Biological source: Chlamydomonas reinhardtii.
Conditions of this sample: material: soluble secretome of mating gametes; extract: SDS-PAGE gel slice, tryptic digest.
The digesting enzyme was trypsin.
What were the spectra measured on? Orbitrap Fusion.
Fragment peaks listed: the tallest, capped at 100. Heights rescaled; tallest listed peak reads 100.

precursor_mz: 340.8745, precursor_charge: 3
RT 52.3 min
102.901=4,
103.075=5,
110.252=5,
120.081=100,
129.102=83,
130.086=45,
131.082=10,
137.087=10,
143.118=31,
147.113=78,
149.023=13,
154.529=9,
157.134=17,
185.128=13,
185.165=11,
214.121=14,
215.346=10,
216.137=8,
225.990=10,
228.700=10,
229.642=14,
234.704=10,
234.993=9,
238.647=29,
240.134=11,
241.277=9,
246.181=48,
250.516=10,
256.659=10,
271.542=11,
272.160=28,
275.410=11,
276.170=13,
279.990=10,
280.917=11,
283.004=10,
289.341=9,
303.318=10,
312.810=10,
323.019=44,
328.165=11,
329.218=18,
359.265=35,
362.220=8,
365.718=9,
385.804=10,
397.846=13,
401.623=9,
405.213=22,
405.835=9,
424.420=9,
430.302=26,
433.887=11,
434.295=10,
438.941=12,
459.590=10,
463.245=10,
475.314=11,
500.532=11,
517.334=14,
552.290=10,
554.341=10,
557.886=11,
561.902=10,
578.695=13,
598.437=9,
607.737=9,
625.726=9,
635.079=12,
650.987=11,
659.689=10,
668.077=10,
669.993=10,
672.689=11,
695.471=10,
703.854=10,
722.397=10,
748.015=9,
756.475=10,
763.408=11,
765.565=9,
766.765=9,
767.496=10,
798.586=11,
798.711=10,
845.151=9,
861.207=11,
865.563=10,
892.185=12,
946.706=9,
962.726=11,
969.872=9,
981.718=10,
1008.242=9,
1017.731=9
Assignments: 147.113 is y1, 246.181 is y2, 359.265 is y3, 430.302 is y4, 517.334 is y5, 276.170 is b2, 405.213 is b3, 129.102 is y1-H2O, 130.086 is y1-NH3, 272.160 is internal-SAL, 120.081 is imm. F
Plausible peptides:
1) FKEVSALVK, probability 0.99
Calculated mass: 1019.6015 Da
Precursor error: +0.1 ppm
Matched intensity: 34%
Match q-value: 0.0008
Taxon: Chlamydomonas reinhardtii
Precursor neutral mass: 1019.602 Da
Residues whose order the peaks leave open: F1-K2